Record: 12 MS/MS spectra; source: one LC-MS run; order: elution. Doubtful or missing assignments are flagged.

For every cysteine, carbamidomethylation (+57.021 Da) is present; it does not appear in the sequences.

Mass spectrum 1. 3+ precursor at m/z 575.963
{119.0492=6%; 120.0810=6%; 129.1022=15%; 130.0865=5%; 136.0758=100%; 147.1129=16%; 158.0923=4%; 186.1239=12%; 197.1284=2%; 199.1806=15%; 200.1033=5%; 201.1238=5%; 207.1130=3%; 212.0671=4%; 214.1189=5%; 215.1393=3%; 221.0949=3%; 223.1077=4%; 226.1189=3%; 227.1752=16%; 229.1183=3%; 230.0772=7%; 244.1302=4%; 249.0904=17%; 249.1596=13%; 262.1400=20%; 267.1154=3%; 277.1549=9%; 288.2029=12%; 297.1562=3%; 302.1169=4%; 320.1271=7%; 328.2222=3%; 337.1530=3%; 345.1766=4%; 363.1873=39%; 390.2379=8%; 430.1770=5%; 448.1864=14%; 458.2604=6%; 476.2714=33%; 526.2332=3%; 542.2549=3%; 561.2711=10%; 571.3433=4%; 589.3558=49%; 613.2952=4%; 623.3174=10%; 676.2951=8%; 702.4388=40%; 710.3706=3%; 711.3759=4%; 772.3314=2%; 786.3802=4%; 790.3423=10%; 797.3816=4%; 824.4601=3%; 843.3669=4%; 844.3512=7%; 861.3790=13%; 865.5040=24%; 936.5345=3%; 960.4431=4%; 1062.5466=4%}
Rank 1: M[+15.9949]TAQLDNAYILLTDK 0.99
Monoisotopic mass: 1724.8655 Da
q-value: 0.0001
Fragment matches: 147.11 [y1], 262.14 [y2], 363.19 [y3], 476.27 [y4], 589.36 [y5], 702.44 [y6], 865.50 [y7], 936.53 [y8], 249.09 [b2], 320.13 [b3], 448.19 [b4], 561.27 [b5], 676.30 [b6], 790.34 [b7], 861.38 [b8], 129.10 [y1-H2O], 130.09 [y1-NH3], 244.13 [y2-H2O], 345.18 [y3-H2O], 458.26 [y4-H2O], 571.34 [y5-H2O], 302.12 [b3-H2O], 430.18 [b4-H2O], 772.33 [b7-H2O], 797.38 [b8-CH4SO], 843.37 [b8-H2O], 844.35 [b8-NH3], 960.44 [b9-CH4SO], 221.09 [a2], 197.13 [int(LT-H2O)], 199.18 [int(IL-CO)], 200.10 [int(AQ)], 201.12 [int(LD-CO)], 215.14 [int(LT)], 227.18 [int(IL)], 229.12 [int(LD)], 230.08 [int(DN)], 249.16 [int(YI-CO)], 277.15 [int(YI)], 328.22 [int(LLT)], 390.24 [int(YIL)], 136.08 [Y immonium]

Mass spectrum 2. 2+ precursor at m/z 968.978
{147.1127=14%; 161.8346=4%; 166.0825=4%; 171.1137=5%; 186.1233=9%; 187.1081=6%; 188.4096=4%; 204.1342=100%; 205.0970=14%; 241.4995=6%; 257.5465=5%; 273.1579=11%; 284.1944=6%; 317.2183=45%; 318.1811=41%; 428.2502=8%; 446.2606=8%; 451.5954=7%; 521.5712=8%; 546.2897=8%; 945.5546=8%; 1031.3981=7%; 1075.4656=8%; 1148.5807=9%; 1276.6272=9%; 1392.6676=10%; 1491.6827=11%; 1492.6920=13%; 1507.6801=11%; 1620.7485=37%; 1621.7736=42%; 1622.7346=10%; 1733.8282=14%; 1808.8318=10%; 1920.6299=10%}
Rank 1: FGLLDDESDRTLEEIGK 0.99
Monoisotopic mass: 1935.9426 Da
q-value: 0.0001
Fragment matches: 147.11 [y1], 204.13 [y2], 317.22 [y3], 446.26 [y4], 1276.63 [y11], 205.10 [b2], 318.18 [b3], 546.29 [b5], 1491.68 [b13], 1620.75 [b14], 1733.83 [b15], 186.12 [y2-H2O], 187.11 [y2-NH3], 428.25 [y4-H2O], 171.11 [int(GL)], 284.19 [int(GLL)], 1492.69 [b13 13C]

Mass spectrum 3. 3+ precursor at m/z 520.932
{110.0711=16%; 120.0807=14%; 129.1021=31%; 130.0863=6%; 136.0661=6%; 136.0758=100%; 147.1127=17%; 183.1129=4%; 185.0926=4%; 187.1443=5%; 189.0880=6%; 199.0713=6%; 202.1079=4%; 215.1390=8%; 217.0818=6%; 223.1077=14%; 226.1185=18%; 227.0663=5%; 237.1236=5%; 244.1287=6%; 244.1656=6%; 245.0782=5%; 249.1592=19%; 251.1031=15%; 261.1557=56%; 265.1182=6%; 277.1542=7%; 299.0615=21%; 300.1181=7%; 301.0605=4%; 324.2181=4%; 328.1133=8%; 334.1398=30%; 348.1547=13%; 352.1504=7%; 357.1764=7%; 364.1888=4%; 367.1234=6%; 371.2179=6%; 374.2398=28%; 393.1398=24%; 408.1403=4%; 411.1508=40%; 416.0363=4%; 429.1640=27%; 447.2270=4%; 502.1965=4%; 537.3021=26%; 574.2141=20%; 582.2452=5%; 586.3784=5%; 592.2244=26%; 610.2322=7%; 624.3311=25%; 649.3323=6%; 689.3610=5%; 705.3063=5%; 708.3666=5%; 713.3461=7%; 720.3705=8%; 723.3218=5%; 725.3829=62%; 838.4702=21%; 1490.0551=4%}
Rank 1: EDTTYIITSYLNK 0.99
Monoisotopic mass: 1559.7719 Da
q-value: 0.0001
Fragment matches: 147.11 [y1], 261.16 [y2], 374.24 [y3], 537.30 [y4], 624.33 [y5], 725.38 [y6], 838.47 [y7], 245.08 [b2], 610.23 [b5], 723.32 [b6], 129.10 [y1-H2O], 130.09 [y1-NH3], 244.13 [y2-NH3], 708.37 [y6-NH3], 227.07 [b2-H2O], 328.11 [b3-H2O], 429.16 [b4-H2O], 592.22 [b5-H2O], 705.31 [b6-H2O], 217.08 [a2], 187.14 [int(IT-CO)], 189.09 [int(TS)], 215.14 [int(IT)], 223.11 [int(SY-CO)], 237.12 [int(TY-CO)], 249.16 [int(YI-CO)], 251.10 [int(SY)], 265.12 [int(TY)], 277.15 [int(YI)], 334.14 [int(TSY-H2O)], 352.15 [int(TSY)], 364.19 [int(SYL)], 136.08 [Y immonium]

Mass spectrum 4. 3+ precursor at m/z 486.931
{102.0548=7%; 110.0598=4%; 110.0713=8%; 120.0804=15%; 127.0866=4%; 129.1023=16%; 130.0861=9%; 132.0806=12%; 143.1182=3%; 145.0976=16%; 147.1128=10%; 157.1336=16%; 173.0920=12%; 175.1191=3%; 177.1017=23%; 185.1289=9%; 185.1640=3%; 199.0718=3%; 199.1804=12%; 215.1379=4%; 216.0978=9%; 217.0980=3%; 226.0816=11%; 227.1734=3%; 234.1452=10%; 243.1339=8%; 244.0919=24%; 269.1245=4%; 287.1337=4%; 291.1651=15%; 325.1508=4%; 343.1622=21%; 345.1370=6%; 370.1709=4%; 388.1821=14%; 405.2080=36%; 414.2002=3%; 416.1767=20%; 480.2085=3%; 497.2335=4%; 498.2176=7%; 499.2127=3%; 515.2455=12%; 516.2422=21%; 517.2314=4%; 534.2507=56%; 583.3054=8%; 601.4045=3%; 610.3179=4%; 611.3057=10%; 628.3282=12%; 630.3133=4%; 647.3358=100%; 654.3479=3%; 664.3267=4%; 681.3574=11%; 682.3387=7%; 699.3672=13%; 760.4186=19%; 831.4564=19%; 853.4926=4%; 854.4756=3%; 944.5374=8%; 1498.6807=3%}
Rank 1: ATNEVLAILENGSK 0.99
Monoisotopic mass: 1457.7726 Da
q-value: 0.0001
Fragment matches: 147.11 [y1], 234.15 [y2], 291.17 [y3], 405.21 [y4], 534.25 [y5], 647.34 [y6], 760.42 [y7], 831.46 [y8], 944.54 [y9], 173.09 [b2], 287.13 [b3], 416.18 [b4], 515.25 [b5], 628.33 [b6], 699.37 [b7], 129.10 [y1-H2O], 130.09 [y1-NH3], 388.18 [y4-NH3], 516.24 [y5-H2O], 630.31 [y6-NH3], 269.12 [b3-H2O], 497.23 [b5-H2O], 498.22 [b5-NH3], 610.32 [b6-H2O], 611.31 [b6-NH3], 681.36 [b7-H2O], 682.34 [b7-NH3], 145.10 [a2], 157.13 [int(LA-CO)], 185.13 [int(LA)], 199.18 [int(IL-CO)], 215.14 [int(LE-CO)], 216.10 [int(TN)], 226.08 [int(NE-H2O)], 227.17 [int(IL)], 243.13 [int(LE)], 244.09 [int(NE)], 325.15 [int(NEV-H2O)], 343.16 [int(NEV)], 345.14 [int(TNE)], 414.20 [int(LENG)], 102.05 [E immonium]

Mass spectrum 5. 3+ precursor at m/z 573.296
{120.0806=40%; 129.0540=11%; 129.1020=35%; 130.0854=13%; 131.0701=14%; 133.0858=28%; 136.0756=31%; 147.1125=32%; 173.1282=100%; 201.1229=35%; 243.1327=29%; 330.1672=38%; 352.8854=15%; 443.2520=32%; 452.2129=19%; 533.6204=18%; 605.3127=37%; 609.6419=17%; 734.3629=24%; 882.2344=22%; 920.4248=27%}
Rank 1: SIELIIEGEETELDK 0.99
Monoisotopic mass: 1716.8669 Da
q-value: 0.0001
Fragment matches: 147.11 [y1], 605.31 [y5], 734.36 [y6], 920.42 [y8], 201.12 [b2], 330.17 [b3], 443.25 [b4], 129.10 [y1-H2O], 130.09 [y1-NH3], 173.13 [a2], 243.13 [int(IE)]

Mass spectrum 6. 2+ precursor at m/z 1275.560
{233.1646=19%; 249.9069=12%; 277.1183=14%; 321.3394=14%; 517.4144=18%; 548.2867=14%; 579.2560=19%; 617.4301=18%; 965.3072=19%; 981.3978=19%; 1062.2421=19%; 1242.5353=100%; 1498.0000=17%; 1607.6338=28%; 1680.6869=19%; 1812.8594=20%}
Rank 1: LFETTGFFSYDPGYSSTAGCQSK 0.60
Fragment matches: 579.26 [y5], 1242.54 [y12], 1607.63 [y15], 233.16 [a2], 277.12 [int(FE)]

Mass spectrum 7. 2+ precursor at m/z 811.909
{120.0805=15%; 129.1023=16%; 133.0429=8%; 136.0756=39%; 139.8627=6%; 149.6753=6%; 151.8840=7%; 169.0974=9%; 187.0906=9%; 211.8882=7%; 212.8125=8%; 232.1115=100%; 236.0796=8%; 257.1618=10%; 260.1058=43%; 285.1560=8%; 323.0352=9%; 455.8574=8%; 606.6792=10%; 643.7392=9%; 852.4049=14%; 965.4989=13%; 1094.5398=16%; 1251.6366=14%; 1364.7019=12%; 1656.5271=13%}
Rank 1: CVLGVELSFLDENK 0.55 or CVLGVEISFLDENK 0.35
Leucine and isoleucine cannot be told apart here.
Fragment matches (top candidate): 852.40 [y7], 965.50 [y8], 1094.54 [y9], 260.11 [b2], 129.10 [y1-H2O], 133.04 [a1], 232.11 [a2], 120.08 [F immonium]

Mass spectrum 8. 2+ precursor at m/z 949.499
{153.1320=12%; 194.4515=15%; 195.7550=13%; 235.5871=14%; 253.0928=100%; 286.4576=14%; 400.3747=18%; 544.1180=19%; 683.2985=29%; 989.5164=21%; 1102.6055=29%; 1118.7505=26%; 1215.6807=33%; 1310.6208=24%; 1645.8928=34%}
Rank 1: HDTSLELLESEGISVLR 0.90
Monoisotopic mass: 1896.9793 Da
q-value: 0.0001
Fragment matches: 989.52 [y9], 1102.61 [y10], 1215.68 [y11], 1645.89 [y15], 253.09 [b2], 683.30 [b6]

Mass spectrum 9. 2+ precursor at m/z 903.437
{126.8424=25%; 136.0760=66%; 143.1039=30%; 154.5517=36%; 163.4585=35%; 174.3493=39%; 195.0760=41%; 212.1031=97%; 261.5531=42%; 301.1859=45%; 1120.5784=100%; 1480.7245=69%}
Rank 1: NPNPYEMSLEEILEK 0.60
Fragment matches: 1480.72 [y12], 212.10 [b2], 195.08 [b2-NH3], 136.08 [Y immonium]

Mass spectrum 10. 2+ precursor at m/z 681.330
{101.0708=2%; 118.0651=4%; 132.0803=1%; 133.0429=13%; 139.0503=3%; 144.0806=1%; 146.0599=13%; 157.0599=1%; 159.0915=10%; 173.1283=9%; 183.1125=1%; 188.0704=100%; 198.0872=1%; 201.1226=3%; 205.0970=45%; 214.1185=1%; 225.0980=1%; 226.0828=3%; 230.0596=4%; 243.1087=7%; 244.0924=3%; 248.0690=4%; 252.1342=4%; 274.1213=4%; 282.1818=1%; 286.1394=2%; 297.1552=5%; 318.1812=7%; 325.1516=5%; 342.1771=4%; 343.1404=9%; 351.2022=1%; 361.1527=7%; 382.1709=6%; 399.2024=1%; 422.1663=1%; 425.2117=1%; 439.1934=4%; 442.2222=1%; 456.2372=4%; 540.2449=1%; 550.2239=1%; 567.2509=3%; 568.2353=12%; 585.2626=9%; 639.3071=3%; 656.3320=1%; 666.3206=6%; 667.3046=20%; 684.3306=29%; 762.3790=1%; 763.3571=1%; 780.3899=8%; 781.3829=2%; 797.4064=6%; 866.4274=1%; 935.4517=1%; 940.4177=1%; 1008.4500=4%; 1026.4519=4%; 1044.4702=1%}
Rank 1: QNVGGEVLCSIW 0.99
Monoisotopic mass: 1360.6445 Da
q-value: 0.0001
Fragment matches: 205.10 [y1], 318.18 [y2], 243.11 [b2], 342.18 [b3], 399.20 [b4], 585.26 [b6], 684.33 [b7], 1044.47 [b10], 225.10 [b2-H2O], 226.08 [b2-NH3], 325.15 [b3-NH3], 382.17 [b4-NH3], 439.19 [b5-NH3], 567.25 [b6-H2O], 568.24 [b6-NH3], 666.32 [b7-H2O], 667.30 [b7-NH3], 780.39 [b8-NH3], 940.42 [b9-NH3], 101.07 [a1], 656.33 [a7], 173.13 [int(SI-CO)], 183.11 [int(SI-H2O)], 201.12 [int(SI)], 214.12 [int(NV)], 230.06 [int(CS-H2O)], 244.09 [int(GGE)], 248.07 [int(CS)], 274.12 [int(LC)], 286.14 [int(GEV)], 343.14 [int(LCS-H2O)], 361.15 [int(LCS)], 133.04 [C(cam) immonium], 159.09 [W immonium]

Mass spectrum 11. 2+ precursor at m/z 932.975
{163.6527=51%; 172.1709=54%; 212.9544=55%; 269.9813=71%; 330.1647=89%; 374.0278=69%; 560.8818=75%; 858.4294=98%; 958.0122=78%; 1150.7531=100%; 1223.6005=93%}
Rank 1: TDLAIQGDGFFIISPDR 0.60
Fragment matches: 1223.60 [y11], 330.16 [b3]

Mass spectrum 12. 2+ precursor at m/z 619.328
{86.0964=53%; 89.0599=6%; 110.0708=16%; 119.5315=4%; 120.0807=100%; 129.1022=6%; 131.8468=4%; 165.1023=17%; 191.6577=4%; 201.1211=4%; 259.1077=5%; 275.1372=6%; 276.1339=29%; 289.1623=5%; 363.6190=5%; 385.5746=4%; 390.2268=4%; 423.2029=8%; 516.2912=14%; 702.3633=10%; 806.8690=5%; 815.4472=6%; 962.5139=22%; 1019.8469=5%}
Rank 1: FQFLWNLGGR 0.99
Monoisotopic mass: 1236.6404 Da
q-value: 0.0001
Fragment matches: 289.16 [y3], 516.29 [y5], 702.36 [y6], 815.45 [y7], 962.51 [y8], 276.13 [b2], 423.20 [b3], 259.11 [b2-NH3], 86.10 [L/I immonium], 120.08 [F immonium]

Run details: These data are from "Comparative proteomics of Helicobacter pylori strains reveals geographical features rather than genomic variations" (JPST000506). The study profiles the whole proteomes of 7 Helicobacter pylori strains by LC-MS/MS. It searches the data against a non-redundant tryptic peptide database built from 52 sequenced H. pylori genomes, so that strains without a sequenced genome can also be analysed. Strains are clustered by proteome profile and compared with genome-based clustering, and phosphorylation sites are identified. Conditions of this sample: organism: Helicobacter pylori. The digest was prepared with trypsin.